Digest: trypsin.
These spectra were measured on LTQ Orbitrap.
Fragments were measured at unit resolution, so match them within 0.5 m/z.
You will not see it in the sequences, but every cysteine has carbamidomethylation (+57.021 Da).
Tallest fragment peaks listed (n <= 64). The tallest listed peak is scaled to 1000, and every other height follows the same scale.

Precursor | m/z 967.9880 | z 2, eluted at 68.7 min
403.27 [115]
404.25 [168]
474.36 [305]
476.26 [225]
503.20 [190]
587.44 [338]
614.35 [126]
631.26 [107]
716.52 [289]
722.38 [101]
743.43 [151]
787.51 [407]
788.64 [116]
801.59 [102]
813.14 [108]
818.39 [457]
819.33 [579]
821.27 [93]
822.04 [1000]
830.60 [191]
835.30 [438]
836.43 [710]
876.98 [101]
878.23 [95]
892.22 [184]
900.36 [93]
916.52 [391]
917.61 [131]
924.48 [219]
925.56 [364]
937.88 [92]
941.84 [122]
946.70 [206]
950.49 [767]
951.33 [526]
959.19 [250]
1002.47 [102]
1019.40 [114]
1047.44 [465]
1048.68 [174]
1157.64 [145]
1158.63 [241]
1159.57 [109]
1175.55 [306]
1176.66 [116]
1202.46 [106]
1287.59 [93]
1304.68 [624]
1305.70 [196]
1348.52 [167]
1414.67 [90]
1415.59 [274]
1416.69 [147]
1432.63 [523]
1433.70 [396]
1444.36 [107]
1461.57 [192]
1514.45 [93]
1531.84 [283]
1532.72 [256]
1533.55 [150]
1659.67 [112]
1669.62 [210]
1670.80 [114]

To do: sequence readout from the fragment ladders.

The neutral mass is 1933.961 Da for the 2+ precursor at m/z 967.9880.

y ions: C-terminus first, starting mass water plus a proton (19.018):
y 403.27: +384.25 = a stretch of undetermined residues
y 474.36: +71.09 = A
y 587.44: +113.08 = L/I
y 716.52: +129.08 = E
y 787.51: +70.99 = A
y 916.52: +129.01 = E
y 1047.44: +130.92 = M
y 1175.55: +128.11 = K/Q
y 1304.68: +129.13 = E
y 1432.63: +127.95 = K/Q
y 1531.84: +99.21 = V
Going from the last y ion to the whole peptide (MH+): 403.13 = a stretch of undetermined residues

b series, reading in from the N-terminus, initial value a proton (1.007):
b 404.25: +403.24 = a stretch of undetermined residues
b 503.20: +98.95 = V
b 631.26: +128.06 = K/Q
b 1019.40: +388.14 = a stretch of undetermined residues
b 1348.52: +329.12 = a stretch of undetermined residues
b 1461.57: +113.05 = L/I
b 1532.72: +71.15 = A
What is left from the last b ion to MH+ less water: 384.24 = a stretch of undetermined residues

So far the sequence reads [gap 403.24]V(K/Q)E(K/Q)MEAELA[gap 384.25], with masses in place of the unread parts. L stands for leucine or isoleucine, which have the same mass.

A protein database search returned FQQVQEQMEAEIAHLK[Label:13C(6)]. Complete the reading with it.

- FQQ: calculated 403.186, observed 403.24
- HLK[Label:13C(6)]: calculated 384.258, observed 384.25
The whole peptide comes to 1933.966 Da, against 1933.961 measured.

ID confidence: confident
Matched peaks:
1304.68  y11
1432.63  y12
1047.44  y9
787.51  y7
1433.70  y12 iso1
916.52  y8
587.44  y5
1175.55  y10
474.36  y4
716.52  y6
1531.84  y13
1532.72  b13
959.19  precursor-H2O^2
1158.63  y10-NH3
1305.70  y11 iso1
1461.57  b12
830.60  y14^2
503.20  b4
404.25  b3
1348.52  b11
743.43  b6-NH3
1533.55  b13 iso1
1157.64  y10-H2O
917.61  y8 iso1
614.35  b5-NH3
788.64  y7 iso1
1176.66  y10 iso1
403.27  y3
1019.40  b8
1159.57  y10-NH3 iso1
631.26  b5
1202.46  b10-NH3
1002.47  b8-NH3